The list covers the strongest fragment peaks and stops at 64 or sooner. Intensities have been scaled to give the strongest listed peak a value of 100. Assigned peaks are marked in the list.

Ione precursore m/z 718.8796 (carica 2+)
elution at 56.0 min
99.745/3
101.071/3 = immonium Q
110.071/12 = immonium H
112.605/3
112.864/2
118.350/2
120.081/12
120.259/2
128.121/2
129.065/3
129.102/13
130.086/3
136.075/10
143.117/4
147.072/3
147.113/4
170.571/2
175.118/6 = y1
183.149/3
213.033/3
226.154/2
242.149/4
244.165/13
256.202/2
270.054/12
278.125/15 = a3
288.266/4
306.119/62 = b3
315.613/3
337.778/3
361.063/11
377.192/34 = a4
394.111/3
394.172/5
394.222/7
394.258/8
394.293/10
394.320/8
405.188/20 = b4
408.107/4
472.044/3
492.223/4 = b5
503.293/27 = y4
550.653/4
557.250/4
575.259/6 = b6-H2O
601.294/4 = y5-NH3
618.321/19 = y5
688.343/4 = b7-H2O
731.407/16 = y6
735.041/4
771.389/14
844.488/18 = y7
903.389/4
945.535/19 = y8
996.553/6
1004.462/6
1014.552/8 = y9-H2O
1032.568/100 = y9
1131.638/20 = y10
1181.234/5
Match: (pyro)-QGHVSTLIDTLNR [high]
Monoisotopic mass: 1435.7419 Da; Error: +1.9 ppm; Bonds covered: 8 of 12; Measured neutral mass: 1435.745 Da; Residues whose order the peaks leave open: Q1-H3, T10-N12

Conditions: Source organism: Schistosoma mansoni. Experimental condition: material: esophageal fragment of adult worm; time: adult, 45 days after mouse infection. Proteins were cut into peptides with trypsin. The mass spectrometer was Q Exactive HF.